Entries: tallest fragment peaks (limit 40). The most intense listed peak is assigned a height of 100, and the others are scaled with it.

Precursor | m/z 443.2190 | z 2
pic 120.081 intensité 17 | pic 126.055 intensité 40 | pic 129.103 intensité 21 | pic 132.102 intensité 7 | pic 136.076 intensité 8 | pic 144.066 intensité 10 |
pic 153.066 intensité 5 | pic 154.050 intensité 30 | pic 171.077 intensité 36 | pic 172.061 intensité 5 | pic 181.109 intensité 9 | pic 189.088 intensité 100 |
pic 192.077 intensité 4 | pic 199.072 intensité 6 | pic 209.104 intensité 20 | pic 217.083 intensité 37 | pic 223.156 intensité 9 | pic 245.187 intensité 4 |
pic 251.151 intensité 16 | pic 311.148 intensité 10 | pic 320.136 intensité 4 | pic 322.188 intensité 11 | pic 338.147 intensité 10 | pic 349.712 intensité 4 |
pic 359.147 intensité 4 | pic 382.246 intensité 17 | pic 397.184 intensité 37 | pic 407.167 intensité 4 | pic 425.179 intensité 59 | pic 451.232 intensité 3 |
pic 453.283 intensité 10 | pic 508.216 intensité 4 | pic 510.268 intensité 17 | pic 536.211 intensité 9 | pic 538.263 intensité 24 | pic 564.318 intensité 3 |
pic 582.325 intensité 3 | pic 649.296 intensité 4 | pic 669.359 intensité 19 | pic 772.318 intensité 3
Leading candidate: SESEAHLL [0.99]
Mods: none
Theoretical neutral mass: 884.4240 Da
Matched intensity: 46%
Cleavages seen: 6 of 7
From protein: Integrin beta-4 (ITGB4, P16144)
Residues: 1167-1174
Species: Homo sapiens
Precursor neutral mass: 884.423 Da
Stretches of unproven order: S1-E2
Annotated peaks: y1 132.10; a2 189.09; b2-H2O 199.07; b2 217.08; y2 245.19; EAH-H2O internal 320.14; AHL internal 322.19; EAH internal 338.15; y3 382.25; SEAH internal 425.18; EAHL internal 451.23; y4 453.28; y5-H2O 564.32; y5 582.33; y6 669.36

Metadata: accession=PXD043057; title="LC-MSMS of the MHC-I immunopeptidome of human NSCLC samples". The sample analysed here came from Homo sapiens. Experimental condition: material: lung tumor tissue; clinical group: non-small cell lung carcinoma; extract: MHC class I immunoprecipitation (W6/32), eluted peptides. Note that the peptides were measured with no protease digestion. Instrument of acquisition: orbitrap.